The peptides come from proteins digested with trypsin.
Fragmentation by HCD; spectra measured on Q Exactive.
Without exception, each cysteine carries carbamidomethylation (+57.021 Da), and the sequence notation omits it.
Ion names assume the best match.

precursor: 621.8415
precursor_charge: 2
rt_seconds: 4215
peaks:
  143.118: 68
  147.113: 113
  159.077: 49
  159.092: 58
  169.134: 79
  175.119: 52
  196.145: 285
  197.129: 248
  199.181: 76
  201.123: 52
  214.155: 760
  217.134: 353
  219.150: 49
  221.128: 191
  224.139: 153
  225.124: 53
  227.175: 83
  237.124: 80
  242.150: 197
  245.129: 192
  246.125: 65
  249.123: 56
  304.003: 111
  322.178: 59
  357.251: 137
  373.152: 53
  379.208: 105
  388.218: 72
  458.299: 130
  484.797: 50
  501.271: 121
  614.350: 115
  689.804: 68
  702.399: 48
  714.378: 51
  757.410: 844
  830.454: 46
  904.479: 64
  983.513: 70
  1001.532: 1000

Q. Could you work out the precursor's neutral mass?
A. Result 1241.668 Da; calc: (m/z − 1.00728) × 2.

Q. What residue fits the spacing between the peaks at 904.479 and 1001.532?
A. The residue mass of proline (P) is 97.053, which matches the gap of 97.053.

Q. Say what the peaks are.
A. 147.113 (y1), 214.155 (a2), 217.134 (int. PF-CO), 224.139 (b2-H2O), 225.124 (b2-NH3), 242.150 (b2), 245.129 (int. PF), 322.178 (b3-NH3), 357.251 (y3), 379.208 (y7 2+), 458.299 (y4), 501.271 (y9 2+), 757.410 (y7), 904.479 (y8), 983.513 (y9-H2O), 1001.532 (y9)

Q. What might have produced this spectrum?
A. {"QIPFPSDTPLK": 0.99}

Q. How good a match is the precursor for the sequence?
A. Taking 621.8401 as the calculated m/z, the error equals +2.3 ppm.